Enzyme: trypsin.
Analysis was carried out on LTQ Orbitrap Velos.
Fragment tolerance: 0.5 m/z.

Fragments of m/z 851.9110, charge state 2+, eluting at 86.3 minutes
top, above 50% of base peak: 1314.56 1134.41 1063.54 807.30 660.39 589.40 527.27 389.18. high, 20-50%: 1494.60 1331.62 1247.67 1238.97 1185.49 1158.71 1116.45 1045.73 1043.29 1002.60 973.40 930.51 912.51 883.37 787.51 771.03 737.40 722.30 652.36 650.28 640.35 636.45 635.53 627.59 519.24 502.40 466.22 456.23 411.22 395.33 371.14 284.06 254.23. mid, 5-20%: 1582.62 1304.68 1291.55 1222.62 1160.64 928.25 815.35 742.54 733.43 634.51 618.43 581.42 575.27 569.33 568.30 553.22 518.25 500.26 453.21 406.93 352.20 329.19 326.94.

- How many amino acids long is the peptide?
  It contains 16 residues.

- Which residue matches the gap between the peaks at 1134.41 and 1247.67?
  It works out to 113.26, which fits leucine or isoleucine (L/I) (residue mass 113.08).

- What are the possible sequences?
  AEIAALANEC[Carbamidomethyl]AAENQK
Match probability: 99%

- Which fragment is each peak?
  y3-H2O = 371.14; y3 = 389.18; b5 = 456.23; y4-H2O = 500.26; y4 = 518.25; b6 = 569.33; y5 = 589.40; b7 = 640.35; y6 = 660.39; b8-NH3 = 737.40; b9 = 883.37; y9 = 1063.54; y10-H2O = 1116.45; y10 = 1134.41; b12 = 1185.49; y11 = 1247.67; b13 = 1314.56

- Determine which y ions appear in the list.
  y3, y4, y5, y6, y9, y10 and y11.